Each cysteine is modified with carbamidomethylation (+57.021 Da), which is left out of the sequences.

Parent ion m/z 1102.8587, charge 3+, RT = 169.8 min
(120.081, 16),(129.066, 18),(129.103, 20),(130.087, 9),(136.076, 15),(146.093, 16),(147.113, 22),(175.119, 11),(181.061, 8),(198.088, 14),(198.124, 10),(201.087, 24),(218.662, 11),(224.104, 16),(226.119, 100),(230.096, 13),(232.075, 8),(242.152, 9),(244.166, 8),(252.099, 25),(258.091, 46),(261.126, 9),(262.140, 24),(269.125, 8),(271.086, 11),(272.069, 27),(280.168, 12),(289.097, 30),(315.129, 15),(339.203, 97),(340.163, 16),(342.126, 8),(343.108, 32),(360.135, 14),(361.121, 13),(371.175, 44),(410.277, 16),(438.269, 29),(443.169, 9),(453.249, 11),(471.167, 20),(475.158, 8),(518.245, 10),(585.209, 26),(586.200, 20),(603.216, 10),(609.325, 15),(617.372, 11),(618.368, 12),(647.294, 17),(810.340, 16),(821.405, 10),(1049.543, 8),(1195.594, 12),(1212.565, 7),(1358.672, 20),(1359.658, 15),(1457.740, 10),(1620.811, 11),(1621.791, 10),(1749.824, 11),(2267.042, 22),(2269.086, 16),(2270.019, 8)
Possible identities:
#1 QCAENPQLVPCLFEYVYFARPDSFIDK (0.99)
Calculated monoisotopic mass: 3305.5526 Da
Precursor error: +0.5 ppm
Taxon: Proteus mirabilis
Residues whose order the peaks leave open: Q1-C2, E4-N5, P6-E14, Y17-R20, P21-D22, S23-I25
Peaks accounted for: 120.081: F immonium, 129.103: y1-H2O, 130.087: y1-NH3, 136.076: Y immonium, 147.113: y1, 262.140: y2, 271.086: b2-H2O, 272.069: b2-NH3, 289.097: b2, 315.129: int AEN, 339.203: int PQL, 340.163: int NPQ, 342.126: b3-H2O, 343.108: b3-NH3, 360.135: b3, 361.121: int CAE, 371.175: int PCL, 438.269: int PQLV, 453.249: int NPQL, 471.167: b4-H2O, 475.158: int CAEN, 518.245: int PCLF, 585.209: b5-H2O, 586.200: b5-NH3, 603.216: b5, 609.325: y5, 821.405: y7, 1358.672: y11, 1457.740: y12, 1620.811: y13

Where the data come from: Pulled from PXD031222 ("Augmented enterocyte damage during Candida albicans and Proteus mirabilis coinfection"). The study covers Candida albicans and Proteus mirabilis HI4320. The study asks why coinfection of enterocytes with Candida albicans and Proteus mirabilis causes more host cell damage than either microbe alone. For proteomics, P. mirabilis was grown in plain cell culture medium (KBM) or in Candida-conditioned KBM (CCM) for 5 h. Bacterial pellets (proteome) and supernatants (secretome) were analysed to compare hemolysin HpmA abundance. Recorded for this sample: strain: HI4320; medium: KBM cell culture medium; treatment: none (unconditioned medium); time: 5 h. Digestion was done with trypsin. Data were collected on Q Exactive HF.